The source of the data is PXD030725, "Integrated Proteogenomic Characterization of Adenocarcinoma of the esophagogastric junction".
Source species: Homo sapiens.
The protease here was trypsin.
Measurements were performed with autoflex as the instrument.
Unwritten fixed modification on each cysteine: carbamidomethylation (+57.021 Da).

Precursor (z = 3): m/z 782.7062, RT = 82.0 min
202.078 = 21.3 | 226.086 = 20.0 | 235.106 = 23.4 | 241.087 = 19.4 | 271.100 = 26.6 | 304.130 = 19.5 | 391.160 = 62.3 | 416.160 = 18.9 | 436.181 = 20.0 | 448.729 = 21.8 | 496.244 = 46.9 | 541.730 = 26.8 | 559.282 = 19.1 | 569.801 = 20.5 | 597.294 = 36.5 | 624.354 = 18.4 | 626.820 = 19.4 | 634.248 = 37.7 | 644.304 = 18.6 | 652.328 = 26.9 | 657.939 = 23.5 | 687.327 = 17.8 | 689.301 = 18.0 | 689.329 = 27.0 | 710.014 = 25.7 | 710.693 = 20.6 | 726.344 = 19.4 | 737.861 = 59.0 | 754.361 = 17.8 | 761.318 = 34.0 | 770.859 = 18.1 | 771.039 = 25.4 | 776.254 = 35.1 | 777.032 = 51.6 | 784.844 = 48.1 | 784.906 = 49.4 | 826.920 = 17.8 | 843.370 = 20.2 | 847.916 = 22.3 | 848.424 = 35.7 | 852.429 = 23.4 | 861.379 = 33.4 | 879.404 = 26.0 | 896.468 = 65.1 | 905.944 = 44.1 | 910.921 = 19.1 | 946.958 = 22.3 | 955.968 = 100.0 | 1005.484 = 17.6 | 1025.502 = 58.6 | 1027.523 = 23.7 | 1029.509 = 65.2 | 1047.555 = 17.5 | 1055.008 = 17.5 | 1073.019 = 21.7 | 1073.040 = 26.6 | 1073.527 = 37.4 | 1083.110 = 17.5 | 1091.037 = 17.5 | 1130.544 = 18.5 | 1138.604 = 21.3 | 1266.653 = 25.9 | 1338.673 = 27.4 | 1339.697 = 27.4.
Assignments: 496.24 y4+ | 597.29 y5+ | 896.47 y7+ | 448.73 y7++ | 1025.50 y8+ | 1138.60 y9+ | 569.80 y9++ | 1266.65 y10+ | 848.42 y14++ | 955.97 y16++ | 1029.51 y17++ | 1073.02 y18++ | 436.18 b4+ | 726.34 y12-NH3++ | 946.96 y16-H2O++ | 271.10 b3-H2O+ | 634.25 b6-NH3+ | 761.32 b7-H2O+ | 861.38 b8-NH3+ | 777.03 precursor-NH3+++ | 235.11 int. SF | 1073.53 y18++ iso1
Peptide matches: {"SNSFTNQVMAQIELWTHPDK": "99%"}
Mods: none
Elemental formula: C103H156N28O33S
Share of listed intensity explained: 44%
Species: Homo sapiens
Peptide ends: one end was not made by the enzyme
Order not fixed by the main ion series: S1-N2, T5-N6, Q7-A10, L14-W15, H17-K20